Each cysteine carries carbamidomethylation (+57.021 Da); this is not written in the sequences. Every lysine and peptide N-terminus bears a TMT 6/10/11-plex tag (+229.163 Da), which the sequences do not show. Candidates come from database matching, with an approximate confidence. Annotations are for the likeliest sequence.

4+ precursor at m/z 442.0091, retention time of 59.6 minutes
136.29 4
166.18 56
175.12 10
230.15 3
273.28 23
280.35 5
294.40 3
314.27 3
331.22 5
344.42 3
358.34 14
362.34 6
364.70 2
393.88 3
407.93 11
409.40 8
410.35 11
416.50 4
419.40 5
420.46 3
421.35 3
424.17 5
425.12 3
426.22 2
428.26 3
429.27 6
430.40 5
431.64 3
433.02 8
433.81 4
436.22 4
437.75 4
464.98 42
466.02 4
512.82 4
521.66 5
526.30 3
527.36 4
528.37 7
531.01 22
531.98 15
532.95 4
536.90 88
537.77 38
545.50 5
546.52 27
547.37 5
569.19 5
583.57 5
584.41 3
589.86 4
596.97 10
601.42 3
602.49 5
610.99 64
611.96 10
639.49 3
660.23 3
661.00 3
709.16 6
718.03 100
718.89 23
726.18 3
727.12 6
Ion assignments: 175.12 -> y1 +R, 331.22 -> y2 +R, 166.18 -> y2(2+), 273.28 -> y4(2+) +VD, 358.34 -> b2(2+) +KQ, 407.93 -> b3(2+) +V, 464.98 -> b4(2+) +N, 546.52 -> b5(2+) +Y, 610.99 -> b6(2+) +E, 718.03 -> b8(2+) +VD, 531.01 -> b9(3+) +R, 410.35 -> y6-18(2+)
Ranked matches: {"KQVNYEVDRR": "very high, 99%"}
PTMs: only the fixed ones | Molecular formula: C71[13C]8H131N21[15N]2O22 | Theoretical neutral mass: 1764.0048 Da | Precursor error: +1.4 ppm | Share of listed intensity explained: 51% | Protein match: Acetyl-CoA carboxylase 1 (ACACA, Q13085) | Neutral mass: 1764.007 Da | Order taken from the database: K1-Q2, V7-D8

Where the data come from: The sample was prepared from Homo sapiens. Protein digestion was performed with trypsin. Fragmentation technique: CID. Fragment m/z values are accurate only to about 0.5.